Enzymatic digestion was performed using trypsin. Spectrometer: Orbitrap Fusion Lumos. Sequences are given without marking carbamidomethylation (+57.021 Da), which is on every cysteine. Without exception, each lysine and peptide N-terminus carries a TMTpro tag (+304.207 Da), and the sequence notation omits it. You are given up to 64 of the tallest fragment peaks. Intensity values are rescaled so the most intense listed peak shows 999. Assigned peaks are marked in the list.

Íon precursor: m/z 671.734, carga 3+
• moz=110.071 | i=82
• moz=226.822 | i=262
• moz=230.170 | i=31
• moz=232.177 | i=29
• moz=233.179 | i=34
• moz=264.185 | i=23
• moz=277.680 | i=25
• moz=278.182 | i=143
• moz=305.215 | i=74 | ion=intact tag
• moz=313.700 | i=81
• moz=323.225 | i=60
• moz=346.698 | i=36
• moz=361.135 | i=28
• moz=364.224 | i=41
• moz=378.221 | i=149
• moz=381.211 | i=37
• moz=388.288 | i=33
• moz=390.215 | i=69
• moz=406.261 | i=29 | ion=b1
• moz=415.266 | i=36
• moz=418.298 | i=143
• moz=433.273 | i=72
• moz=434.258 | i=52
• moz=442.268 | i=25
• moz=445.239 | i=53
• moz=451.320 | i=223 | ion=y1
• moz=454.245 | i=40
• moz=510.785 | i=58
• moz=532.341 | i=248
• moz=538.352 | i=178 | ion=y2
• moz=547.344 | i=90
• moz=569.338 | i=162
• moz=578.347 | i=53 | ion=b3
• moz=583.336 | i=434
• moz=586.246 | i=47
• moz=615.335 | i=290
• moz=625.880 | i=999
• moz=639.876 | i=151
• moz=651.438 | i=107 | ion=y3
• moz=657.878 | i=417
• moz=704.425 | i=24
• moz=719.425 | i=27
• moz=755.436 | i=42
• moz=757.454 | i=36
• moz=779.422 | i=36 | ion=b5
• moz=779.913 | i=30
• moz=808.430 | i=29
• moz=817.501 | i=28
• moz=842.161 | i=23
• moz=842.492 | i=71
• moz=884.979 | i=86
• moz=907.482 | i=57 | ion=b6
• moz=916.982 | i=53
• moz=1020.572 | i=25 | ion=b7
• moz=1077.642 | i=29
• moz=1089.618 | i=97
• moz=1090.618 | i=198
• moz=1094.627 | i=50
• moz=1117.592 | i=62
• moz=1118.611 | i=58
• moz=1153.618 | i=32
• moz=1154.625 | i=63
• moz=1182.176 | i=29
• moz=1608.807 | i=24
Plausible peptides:
  TTANSQLTGALLSK, probability 0.90
Modifications: only the fixed ones
Species: Bdellovibrio bacteriovorus